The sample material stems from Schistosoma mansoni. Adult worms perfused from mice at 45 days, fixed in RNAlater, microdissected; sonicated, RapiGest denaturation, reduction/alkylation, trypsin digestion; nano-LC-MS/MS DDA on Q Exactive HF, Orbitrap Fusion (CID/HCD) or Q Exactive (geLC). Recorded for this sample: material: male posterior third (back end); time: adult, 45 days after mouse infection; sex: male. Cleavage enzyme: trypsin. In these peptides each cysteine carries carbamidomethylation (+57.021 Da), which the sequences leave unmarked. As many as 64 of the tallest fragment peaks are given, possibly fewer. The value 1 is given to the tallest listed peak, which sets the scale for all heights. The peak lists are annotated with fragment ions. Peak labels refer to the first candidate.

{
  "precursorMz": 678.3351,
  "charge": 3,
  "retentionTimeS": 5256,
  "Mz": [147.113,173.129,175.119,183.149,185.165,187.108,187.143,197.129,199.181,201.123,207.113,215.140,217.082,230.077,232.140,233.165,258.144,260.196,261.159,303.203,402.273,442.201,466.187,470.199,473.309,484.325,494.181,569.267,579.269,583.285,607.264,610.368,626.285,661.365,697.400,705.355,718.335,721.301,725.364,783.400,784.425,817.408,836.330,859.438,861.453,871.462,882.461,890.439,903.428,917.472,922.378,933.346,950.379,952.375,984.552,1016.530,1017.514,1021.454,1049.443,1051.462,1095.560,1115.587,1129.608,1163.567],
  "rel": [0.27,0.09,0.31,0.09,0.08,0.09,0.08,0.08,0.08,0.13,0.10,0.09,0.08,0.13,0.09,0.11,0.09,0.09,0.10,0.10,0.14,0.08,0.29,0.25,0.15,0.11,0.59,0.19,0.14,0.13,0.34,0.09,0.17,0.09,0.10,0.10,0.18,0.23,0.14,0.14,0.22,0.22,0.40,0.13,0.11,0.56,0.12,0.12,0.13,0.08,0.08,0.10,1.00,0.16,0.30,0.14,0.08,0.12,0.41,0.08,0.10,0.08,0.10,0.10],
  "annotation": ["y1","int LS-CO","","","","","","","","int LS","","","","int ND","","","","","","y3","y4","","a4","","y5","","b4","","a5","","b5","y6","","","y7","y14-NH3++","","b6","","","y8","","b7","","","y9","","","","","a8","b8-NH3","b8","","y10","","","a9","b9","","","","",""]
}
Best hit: (pyro)-QNMHINDNVLSSSHAVGVK - very strong
Precursor error: +1.9 ppm; Residues whose order the peaks leave open: Q1-H4, G17-V18